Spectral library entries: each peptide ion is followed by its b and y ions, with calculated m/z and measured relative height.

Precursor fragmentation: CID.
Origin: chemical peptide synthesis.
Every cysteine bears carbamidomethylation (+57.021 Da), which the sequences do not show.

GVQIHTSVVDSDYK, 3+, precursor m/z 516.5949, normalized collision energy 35
147.113 1 y1
157.097 3 b2
213.105 1 y3++
256.621 1 y4++
268.153 1 b5++
285.156 3 b3
310.176 8 y2
314.135 1 y5++
362.193 4 b7++
363.669 15 y6++
398.240 11 b4
411.727 19 b8++
413.203 4 y7++
425.203 1 y3
456.719 1 y8++
461.261 18 b9++
507.243 1 y9++
512.235 1 y4
518.775 1 b10++
535.299 1 b5
562.291 1 b11++
575.772 6 y10++
619.804 3 b12++
627.262 23 y5
632.314 28 y11++
636.346 1 b6
696.344 100 y12++
701.336 1 b13++
723.378 6 b7
726.330 26 y6
745.878 1 y13++
822.447 12 b8
825.399 3 y7
912.431 1 y8
921.515 1 b9
1013.479 1 y9
1036.542 1 b10
1150.537 1 y10
1238.601 1 b12

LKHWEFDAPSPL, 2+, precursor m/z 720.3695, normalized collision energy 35
229.155 74 y2
242.186 8 b2
316.187 13 y3
379.245 4 b3
413.239 53 y4
421.221 1 b6++
478.735 2 b7++
484.277 54 y5
514.253 3 b8++
562.780 9 b9++
565.325 22 b4
599.304 13 y6
606.296 28 b10++
654.822 40 b11++
663.828 18 y11++
694.367 44 b5
746.372 24 y7
841.436 30 b6
875.415 16 y8
956.462 84 b7
1027.500 100 b8
1061.494 15 y9
1124.552 11 b9
1198.553 38 y10
1211.584 98 b10
1308.637 1 b11
1326.648 1 y11

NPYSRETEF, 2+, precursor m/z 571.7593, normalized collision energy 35
166.086 8 y1
212.103 7 b2
295.129 7 y2
341.164 1 y5++
374.175 1 b6++
375.166 20 b3
384.680 1 y6++
396.177 4 y3
424.698 6 b7++
462.198 6 b4
466.211 50 y7++
489.220 68 b8++
514.738 100 y8++
525.219 3 y4
618.299 5 b5
681.320 11 y5
747.342 10 b6
768.352 43 y6
848.390 29 b7
931.416 24 y7
977.432 28 b8
1028.468 1 y8

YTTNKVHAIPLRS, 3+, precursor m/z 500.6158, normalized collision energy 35
262.151 1 y2
265.118 12 b2
293.190 1 y5++
354.190 1 b6++
366.166 1 b3
375.235 2 y3
397.238 9 y7++
422.719 16 b7++
446.772 17 y8++
458.238 32 b8++
472.288 100 y4
480.209 9 b4
510.819 3 y9++
514.780 19 b9++
563.306 1 b10++
567.841 14 y10++
585.372 17 y5
608.304 1 b5
618.365 66 y11++
656.409 26 y6
668.888 37 y12++
707.372 3 b6
793.468 6 y7
844.431 2 b7
892.536 2 y8
915.468 2 b8
1020.631 1 y9
1028.552 1 b9

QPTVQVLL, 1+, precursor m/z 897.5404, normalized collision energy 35
245.186 1 y2
327.166 3 b3
344.254 1 y3
426.235 21 b4
472.313 11 y4
554.293 13 b5
571.381 3 y5
653.362 68 b6
672.429 2 y6
766.446 100 b7
769.482 3 y7

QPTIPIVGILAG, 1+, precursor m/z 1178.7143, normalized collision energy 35
373.245 1 y4
430.266 1 y5
440.250 4 b4
529.334 6 y6
537.303 1 b5
642.419 1 y7
650.387 9 b6
739.471 100 y8
749.456 18 b7
806.477 7 b8
852.555 6 y9
919.561 44 b9
953.603 3 y10
1032.645 55 b10
1050.656 3 y11
1103.682 86 b11

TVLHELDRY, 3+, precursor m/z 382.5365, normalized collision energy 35
182.081 1 y1
201.123 10 b2
226.137 1 b4++
227.108 1 y3++
283.650 1 y4++
290.658 1 b5++
314.207 1 b3
338.182 1 y2
347.200 1 b6++
348.172 1 y5++
404.714 1 b7++
416.701 2 y6++
451.266 1 b4
453.209 1 y3
473.243 100 y7++
522.777 8 y8++
566.293 1 y4
580.309 1 b5
693.393 1 b6
695.336 2 y5
832.395 1 y6